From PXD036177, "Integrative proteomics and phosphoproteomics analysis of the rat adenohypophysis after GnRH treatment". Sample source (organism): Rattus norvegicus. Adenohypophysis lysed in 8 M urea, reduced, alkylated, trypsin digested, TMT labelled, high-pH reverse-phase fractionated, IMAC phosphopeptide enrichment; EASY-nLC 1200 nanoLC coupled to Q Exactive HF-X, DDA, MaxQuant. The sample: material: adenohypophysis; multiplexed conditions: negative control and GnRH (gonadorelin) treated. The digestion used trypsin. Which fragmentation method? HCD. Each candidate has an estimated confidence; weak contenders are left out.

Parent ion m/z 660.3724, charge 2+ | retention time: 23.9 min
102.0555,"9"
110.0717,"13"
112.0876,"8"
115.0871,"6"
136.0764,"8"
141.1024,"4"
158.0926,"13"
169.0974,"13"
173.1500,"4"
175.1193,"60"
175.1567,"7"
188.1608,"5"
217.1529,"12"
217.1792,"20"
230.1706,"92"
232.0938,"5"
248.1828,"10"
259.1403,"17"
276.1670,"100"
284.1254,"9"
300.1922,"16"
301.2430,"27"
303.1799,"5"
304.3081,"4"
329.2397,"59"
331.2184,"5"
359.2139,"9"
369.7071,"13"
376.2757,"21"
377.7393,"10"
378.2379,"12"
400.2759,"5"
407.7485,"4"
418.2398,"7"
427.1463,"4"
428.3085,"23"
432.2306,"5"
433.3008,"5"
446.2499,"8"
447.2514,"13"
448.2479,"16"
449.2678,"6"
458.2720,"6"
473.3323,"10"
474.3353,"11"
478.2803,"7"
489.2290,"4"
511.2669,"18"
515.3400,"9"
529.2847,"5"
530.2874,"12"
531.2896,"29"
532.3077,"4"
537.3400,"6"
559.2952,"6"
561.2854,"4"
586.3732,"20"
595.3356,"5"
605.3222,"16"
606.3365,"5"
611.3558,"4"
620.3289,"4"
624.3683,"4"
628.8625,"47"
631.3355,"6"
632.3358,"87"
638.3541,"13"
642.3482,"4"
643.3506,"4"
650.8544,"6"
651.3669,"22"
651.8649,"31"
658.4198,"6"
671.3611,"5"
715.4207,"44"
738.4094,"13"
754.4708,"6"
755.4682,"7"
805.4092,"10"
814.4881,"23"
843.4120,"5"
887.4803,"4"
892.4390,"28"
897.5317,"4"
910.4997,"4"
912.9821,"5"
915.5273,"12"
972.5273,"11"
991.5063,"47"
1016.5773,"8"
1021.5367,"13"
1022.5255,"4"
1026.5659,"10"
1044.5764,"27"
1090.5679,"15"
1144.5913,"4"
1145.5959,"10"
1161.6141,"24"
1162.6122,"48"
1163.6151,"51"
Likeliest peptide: (tmt)-VVSAEVTETR
Assignment confidence: firm
Chemical formula: C53[13C]4H99N14[15N]O20
Theoretical neutral mass: 1318.7295 Da
Precursor error: +0.5 ppm
Share of listed intensity explained: 47%
Bonds covered: 9 of 9
Annotation: [(102.0555, "immonium E"), (112.0876, "immonium R-NH3"), (158.0926, "y1-NH3"), (175.1193, "y1"), (230.1706, "whole tag"), (259.1403, "y2-NH3"), (276.1670, "y2"), (301.2430, "a1"), (329.2397, "b1"), (428.3085, "b2"), (489.2290, "y4-NH3"), (515.3400, "b3"), (586.3732, "b4"), (605.3222, "y5"), (651.3669, "precursor-H2O^2"), (651.8649, "precursor-NH3^2"), (715.4207, "b5"), (805.4092, "y7"), (814.4881, "b6"), (892.4390, "y8"), (897.5317, "b7-H2O"), (915.5273, "b7"), (991.5063, "y9"), (1016.5773, "a8"), (1026.5659, "b8-H2O"), (1044.5764, "b8")]